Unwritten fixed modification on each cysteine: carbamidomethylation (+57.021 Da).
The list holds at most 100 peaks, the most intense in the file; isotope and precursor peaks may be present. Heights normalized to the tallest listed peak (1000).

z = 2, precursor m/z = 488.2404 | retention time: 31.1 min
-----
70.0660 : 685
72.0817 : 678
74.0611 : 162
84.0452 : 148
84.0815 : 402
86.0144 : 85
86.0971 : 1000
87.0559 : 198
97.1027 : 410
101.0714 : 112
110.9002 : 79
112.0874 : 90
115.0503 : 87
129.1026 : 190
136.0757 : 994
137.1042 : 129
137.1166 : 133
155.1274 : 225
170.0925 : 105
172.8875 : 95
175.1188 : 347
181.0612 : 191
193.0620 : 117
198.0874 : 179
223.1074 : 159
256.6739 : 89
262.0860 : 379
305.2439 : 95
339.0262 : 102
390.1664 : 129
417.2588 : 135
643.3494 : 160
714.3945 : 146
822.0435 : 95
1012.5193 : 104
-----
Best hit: NM(ox)APEYVK(+8)
Probability: 0.99
Modified residues: oxidation on M2 and a heavy SILAC label on K8 | Chemical formula: C36[13C]6H66N8[15N]2O14S | Calculated mass: 974.4623 Da | Precursor mass error: +4.1 ppm | Bond coverage: 4 of 7 | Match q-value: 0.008
Interpreted peaks: 70.0660 immonium P | 72.0817 immonium V | 84.0452 immonium E-H2O | 87.0559 a1 | 136.0757 immonium Y | 137.1166 y1-H2O | 155.1274 y1 | 198.0874 b2-CH4SO | 262.0860 b2 | 390.1664 internal PEY | 417.2588 y3 | 643.3494 y5 | 714.3945 y6

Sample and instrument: The protease used was trypsin. Instrument: Q Exactive Plus (fragmentation by HCD).